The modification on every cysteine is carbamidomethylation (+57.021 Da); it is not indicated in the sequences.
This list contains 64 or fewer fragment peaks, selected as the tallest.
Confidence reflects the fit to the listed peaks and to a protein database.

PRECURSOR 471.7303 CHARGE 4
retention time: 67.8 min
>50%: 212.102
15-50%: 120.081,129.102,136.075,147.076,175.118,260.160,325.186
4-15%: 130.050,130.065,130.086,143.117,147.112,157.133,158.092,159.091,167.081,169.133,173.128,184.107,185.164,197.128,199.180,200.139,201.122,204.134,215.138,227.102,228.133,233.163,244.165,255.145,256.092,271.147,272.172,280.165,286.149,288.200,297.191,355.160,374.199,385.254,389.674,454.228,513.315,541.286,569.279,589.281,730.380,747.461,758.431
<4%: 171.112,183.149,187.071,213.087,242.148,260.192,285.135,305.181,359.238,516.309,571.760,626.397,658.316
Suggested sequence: REPWLLASQYQDAIR plus a calcium ion in place of two protons (+37.947 Da), site not determined, 40% or none of these, 60%
Peak labels: 136.075: imm. Y | 158.092: y1-NH3 | 159.091: imm. W | 175.118: y1 | 286.149: b2 | 288.200: y2 | 359.238: y3 | 541.286: b9²⁺ | 569.279: b4 | 658.316: y11²⁺

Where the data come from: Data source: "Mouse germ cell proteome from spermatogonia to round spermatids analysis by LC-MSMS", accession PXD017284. The biological source of the sample is Mus musculus. Experimental condition: material: male germ cells; fraction: fraction 4. Proteolysis: trypsin. Acquired on Q Exactive HF with HCD.